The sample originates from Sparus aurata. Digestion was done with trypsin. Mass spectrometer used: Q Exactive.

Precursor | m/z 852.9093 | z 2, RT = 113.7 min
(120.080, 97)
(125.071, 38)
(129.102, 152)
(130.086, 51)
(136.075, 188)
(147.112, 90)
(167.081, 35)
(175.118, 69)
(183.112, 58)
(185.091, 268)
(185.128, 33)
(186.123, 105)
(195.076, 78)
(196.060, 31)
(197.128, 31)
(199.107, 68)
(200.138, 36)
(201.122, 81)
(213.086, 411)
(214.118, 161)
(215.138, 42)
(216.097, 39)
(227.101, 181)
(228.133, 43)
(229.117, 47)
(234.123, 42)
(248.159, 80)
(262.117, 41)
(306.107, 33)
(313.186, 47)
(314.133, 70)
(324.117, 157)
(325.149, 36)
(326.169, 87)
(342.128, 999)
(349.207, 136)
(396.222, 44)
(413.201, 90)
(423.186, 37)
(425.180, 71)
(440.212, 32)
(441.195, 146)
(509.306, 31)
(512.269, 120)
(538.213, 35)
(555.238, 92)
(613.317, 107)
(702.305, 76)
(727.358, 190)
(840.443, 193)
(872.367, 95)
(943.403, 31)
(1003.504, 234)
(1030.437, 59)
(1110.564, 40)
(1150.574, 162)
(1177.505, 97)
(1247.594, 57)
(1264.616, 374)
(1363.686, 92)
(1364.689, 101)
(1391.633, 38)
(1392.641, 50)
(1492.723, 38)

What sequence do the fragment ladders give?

Precursor record: m/z 852.9093 | charge 2+ | neutral mass 1703.804 Da.

y ladder, starting at 19.018 for water plus a proton, read from the C-terminus:
y1 147.112: +128.094 = K
y2 248.159: +101.047 = T
y3 349.207: +101.048 = T
y4 512.269: +163.062 = Y
y5 613.317: +101.048 = T
y6 727.358: +114.041 = N
y7 840.443: +113.085 = L/I
y8 1003.504: +163.061 = Y
y9 1150.574: +147.070 = F
y10 1264.616: +114.042 = N
y11 1363.686: +99.070 = V
y12 1492.723: +129.037 = E
Difference between MH+ and the last y ion: 212.09 = maybe D + P; order not shown

The b series is read from the N-terminus and starts from a proton (1.007):
b2 213.086: +212.079 = maybe D + P; order not shown
b3 342.128: +129.042 = E
b4 441.195: +99.067 = V
b5 555.238: +114.043 = N
b6 702.305: +147.067 = F

Reading, N- to C-terminus: [gap 212.079]EVNFYLNTYTTK (unresolved stretches are given as masses). Each L may be isoleucine.

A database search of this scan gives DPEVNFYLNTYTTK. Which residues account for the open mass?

The gap of 212.079 is DP, calculated 212.080.
Total: 1703.804 Da calculated, 1703.804 Da from the precursor.

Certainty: 99%
Ions assigned:
imm. F: 120.080
y1-H2O: 129.102
y1-NH3: 130.086
imm. Y: 136.075
y1: 147.112
a2: 185.091
int. VN-CO: 186.123
b2-H2O: 195.076
int. PE-CO: 199.107
int. LN-CO: 200.138
int. EV-CO: 201.122
b2: 213.086
int. VN: 214.118
int. NT: 216.097
int. PE: 227.101
int. LN: 228.133
int. EV: 229.117
int. NF-CO: 234.123
y2: 248.159
int. NF: 262.117
a3: 314.133
b3-H2O: 324.117
int. PEV: 326.169
b3: 342.128
y3: 349.207
a4: 413.201
b4-H2O: 423.186
int. NFY: 425.180
int. PEVN: 440.212
b4: 441.195
y4: 512.269
b5-NH3: 538.213
b5: 555.238
y5: 613.317
b6: 702.305
y6: 727.358
y7: 840.443
y8: 1003.504
y9: 1150.574
y10-NH3: 1247.594
y10: 1264.616
y11: 1363.686
y11 M+1: 1364.689
y12: 1492.723